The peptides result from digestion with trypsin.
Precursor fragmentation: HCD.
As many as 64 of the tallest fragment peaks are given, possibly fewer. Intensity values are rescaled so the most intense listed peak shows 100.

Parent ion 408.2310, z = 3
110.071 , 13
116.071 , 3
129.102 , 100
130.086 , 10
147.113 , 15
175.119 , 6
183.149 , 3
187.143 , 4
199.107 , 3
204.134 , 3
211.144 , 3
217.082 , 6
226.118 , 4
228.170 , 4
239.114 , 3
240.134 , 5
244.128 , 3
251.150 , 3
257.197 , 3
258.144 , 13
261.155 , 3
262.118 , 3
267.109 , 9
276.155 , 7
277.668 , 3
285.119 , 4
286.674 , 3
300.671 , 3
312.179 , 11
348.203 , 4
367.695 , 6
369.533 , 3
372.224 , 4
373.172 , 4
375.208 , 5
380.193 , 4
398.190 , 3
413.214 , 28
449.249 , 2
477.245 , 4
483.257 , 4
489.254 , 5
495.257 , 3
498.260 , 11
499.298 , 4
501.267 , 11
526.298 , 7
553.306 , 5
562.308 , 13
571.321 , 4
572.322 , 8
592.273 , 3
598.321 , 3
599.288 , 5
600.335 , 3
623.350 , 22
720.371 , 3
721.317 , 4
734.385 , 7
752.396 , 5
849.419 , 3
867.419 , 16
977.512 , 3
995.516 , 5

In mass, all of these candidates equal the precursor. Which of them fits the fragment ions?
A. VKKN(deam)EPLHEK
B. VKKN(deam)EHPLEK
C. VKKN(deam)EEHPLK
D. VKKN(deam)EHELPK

Selected: A, VKKN(deam)EPLHEK. A count of matched b and y ions gives 14 for A, 12 for B, 11 for C and 11 for D.

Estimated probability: 0.99
Fragment ions: 110.071 (imm H), 129.102 (y1-18), 130.086 (y1-17), 147.113 (y1), 211.144 (b2-17), 228.170 (b2), 239.114 (int. HE-28), 244.128 (int. KN(deam)), 251.150 (int. LH), 257.197 (int. KK), 258.144 (y2-18), 267.109 (int. HE), 276.155 (y2), 300.671 (b5^2), 312.179 (y5^2), 348.203 (int. PLH), 367.695 (y6-18^2), 372.224 (int. KKN(deam)), 373.172 (int. KN(deam)E), 375.208 (y9^3), 380.193 (int. LHE), 413.214 (y3), 477.245 (int. EPLH), 489.254 (y8-18^2), 498.260 (y8^2), 501.267 (int. KKN(deam)E), 526.298 (y4), 553.306 (y9-18^2), 562.308 (y9^2), 600.335 (b5), 623.350 (y5), 734.385 (y6-18), 752.396 (y6), 867.419 (y7), 977.512 (y8-18), 995.516 (y8)